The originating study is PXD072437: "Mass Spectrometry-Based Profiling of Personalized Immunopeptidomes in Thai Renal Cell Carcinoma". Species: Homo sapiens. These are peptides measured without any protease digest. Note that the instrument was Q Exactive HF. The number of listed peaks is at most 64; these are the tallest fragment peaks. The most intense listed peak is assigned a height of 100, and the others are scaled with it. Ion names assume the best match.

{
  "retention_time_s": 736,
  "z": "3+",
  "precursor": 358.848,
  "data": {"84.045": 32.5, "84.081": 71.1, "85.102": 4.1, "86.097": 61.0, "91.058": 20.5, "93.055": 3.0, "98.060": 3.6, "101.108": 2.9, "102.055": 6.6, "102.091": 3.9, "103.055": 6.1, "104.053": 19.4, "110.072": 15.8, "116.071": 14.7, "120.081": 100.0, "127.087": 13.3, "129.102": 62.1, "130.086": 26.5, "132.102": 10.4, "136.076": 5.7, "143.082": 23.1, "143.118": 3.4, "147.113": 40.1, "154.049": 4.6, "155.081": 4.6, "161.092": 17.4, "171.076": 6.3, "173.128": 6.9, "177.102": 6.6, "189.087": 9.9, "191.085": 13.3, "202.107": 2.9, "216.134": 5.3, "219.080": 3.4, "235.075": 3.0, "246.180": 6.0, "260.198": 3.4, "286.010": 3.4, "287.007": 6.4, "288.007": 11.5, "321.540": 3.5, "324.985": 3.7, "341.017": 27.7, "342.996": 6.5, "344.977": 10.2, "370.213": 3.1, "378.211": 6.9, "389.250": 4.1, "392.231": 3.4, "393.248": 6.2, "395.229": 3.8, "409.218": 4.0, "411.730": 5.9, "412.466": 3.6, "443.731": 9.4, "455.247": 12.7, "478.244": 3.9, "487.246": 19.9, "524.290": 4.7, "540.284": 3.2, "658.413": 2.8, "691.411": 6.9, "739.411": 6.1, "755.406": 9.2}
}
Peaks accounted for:
ion	m/z
y1 +K	147.113
y2 +V	246.180
y3 +F	393.248
y4 +M	524.290
y6 +SK	739.411
y6++	370.213
y7++ +M[Oxidation]	443.731
y8++ +S	487.246
b2 +TS	189.087
y1-H2O	129.102
y1-NH3	130.086
y7-CH4SO++	411.730
y8-CH4SO++	455.247
y8-H2O++	478.244
b2-H2O	171.076
a2	161.092
imm K-NH3	84.081
imm K	101.108
imm M	104.053
imm F	120.081
Possible peptides:
1. TSM[Oxidation]SKMFVK - 60%
2. TSMSKM[Oxidation]FVK - 35%
Organism: Homo sapiens | Observed mass: 1073.522 Da